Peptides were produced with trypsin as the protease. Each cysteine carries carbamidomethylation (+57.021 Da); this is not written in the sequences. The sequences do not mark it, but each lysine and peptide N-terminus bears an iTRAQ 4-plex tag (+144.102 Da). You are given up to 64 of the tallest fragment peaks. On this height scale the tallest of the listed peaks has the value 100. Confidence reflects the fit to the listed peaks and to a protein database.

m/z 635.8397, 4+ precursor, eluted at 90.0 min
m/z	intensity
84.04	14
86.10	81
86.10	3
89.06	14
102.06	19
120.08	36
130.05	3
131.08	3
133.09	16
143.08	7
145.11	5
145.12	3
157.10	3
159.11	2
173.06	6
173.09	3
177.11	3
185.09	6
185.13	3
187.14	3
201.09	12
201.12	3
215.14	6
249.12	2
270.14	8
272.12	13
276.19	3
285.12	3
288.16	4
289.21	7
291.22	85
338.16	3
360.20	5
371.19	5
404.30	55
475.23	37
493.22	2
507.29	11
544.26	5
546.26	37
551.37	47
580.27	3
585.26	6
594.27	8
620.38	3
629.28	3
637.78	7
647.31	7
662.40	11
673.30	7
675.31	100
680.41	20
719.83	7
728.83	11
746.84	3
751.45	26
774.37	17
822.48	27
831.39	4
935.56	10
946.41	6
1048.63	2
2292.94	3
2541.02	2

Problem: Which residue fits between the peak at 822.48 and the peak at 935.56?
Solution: The spacing comes out at 113.08. That corresponds to leucine or isoleucine (L/I), residue mass 113.08.

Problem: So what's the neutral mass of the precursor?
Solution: 2539.330 Da, from (m/z − 1.00728) × 4.

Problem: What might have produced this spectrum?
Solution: SQDAEVGDGTTSVTLLAAEFLK
Probability correct: 0.99
Alternatives: n/a

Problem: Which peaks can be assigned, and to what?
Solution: 84.04 is Imm-E-H2O; 86.10 is Imm-L/I; 102.06 is Imm-E; 120.08 is Imm-F; 143.08 is int(AA); 157.10 is int(VG); 173.06 is int(GD); 173.09 is int(AE-CO); 185.13 is int(LA); 187.14 is int(TL-CO); 201.09 is int(AE); 201.12 is int(VT); 215.14 is int(TL); 270.14 is int(TSV-H2O); 272.12 is int(VGD); 276.19 is y3(2+); 288.16 is int(TSV); 291.22 is y1; 360.20 is b2; 404.30 is y2; 475.23 is b3; 546.26 is b4; 551.37 is y3; 662.40 is y4-H2O; 675.31 is b5; 680.41 is y4; 751.45 is y5; 774.37 is b6; 822.48 is y6; 831.39 is b7; 935.56 is y7; 946.41 is b8

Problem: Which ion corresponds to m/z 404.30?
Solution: At m/z 404.30: y2, corresponding to the last 2 residues (LK), charge 1+.

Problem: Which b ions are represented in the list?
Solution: b2, b3, b4, b5, b6, b7 and b8.